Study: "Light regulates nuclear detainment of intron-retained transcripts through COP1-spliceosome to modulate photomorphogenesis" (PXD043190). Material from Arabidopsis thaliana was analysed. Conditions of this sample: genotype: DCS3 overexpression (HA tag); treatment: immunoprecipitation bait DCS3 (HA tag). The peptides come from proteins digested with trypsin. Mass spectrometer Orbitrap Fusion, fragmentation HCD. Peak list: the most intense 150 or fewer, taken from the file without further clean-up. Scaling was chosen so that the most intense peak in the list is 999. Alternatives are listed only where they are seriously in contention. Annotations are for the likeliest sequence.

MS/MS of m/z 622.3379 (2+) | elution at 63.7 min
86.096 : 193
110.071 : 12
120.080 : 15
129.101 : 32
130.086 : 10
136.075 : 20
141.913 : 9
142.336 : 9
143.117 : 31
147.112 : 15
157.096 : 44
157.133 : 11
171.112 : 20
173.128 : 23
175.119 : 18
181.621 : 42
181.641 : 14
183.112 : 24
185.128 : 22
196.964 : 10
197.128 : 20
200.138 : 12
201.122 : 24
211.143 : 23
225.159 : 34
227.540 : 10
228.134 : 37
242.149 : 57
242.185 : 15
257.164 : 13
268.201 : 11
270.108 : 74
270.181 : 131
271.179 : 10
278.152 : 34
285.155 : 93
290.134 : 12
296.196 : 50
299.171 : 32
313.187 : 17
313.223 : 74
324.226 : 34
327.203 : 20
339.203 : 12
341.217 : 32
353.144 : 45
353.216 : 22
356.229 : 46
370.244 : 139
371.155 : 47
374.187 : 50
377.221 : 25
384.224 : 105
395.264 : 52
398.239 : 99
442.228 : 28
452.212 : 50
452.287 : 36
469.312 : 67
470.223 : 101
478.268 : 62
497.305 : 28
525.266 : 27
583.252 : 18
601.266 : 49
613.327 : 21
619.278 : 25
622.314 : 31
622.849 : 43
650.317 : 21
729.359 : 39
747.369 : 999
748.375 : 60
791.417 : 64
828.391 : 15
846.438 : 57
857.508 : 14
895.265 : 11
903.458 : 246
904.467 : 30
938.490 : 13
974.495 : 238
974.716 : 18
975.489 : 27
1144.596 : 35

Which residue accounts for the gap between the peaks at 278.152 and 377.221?
That is a gap of 99.069, so it matches valine (V) (residue mass 99.068).

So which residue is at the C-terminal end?
Residue: lysine (K).

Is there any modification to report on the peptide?
The answer is no.

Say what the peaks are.
m/z 147.112: y1
m/z 278.152: y2
m/z 377.221: y3
m/z 478.268: y4
m/z 650.317: y6
m/z 747.369: y7
m/z 374.187: y7²⁺
m/z 846.438: y8
m/z 903.458: y9
m/z 974.495: y10
m/z 1144.596: y12
m/z 157.096: b2
m/z 270.181: b3
m/z 341.217: b4
m/z 398.239: b5
m/z 497.305: b6
m/z 130.086: y1-NH3
m/z 729.359: y7-H2O
m/z 129.101: a2
m/z 242.185: a3
m/z 313.223: a4
m/z 370.244: a5
m/z 469.312: a6
m/z 613.327: precursor-H2O²⁺
m/z 143.117: internal GI-CO
m/z 157.133: internal IA-CO
m/z 171.112: internal GI
m/z 173.128: internal TV-CO
m/z 183.112: internal TV-H2O
m/z 185.128: internal IA
m/z 197.128: internal VP
m/z 201.122: internal TV
m/z 228.134: internal AGV
m/z 242.149: internal GIA
m/z 270.108: internal PGD
m/z 299.171: internal GIAG
m/z 371.155: internal PGDT
m/z 470.223: internal PGDTV
m/z 601.266: internal PGDTVM
m/z 86.096: imm. L/I
m/z 748.375: y7 M+1
m/z 904.467: y9 M+1

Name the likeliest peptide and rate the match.
1. VGIAGVPGDTVMK (99%)

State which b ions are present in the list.
b2, b3, b4, b5 and b6.

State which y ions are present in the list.
y1, y2, y3, y4, y6, y7, y8, y9, y10 and y12.

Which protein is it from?
Phosphoinositide phospholipase C 2 (PLC2, Q39033), residues 485 to 497 (other genes whose proteins hold it: 1).

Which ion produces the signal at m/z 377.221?
m/z: 377.221 | Ion: y3 | Description: the last 3 residues (VMK), charge 1+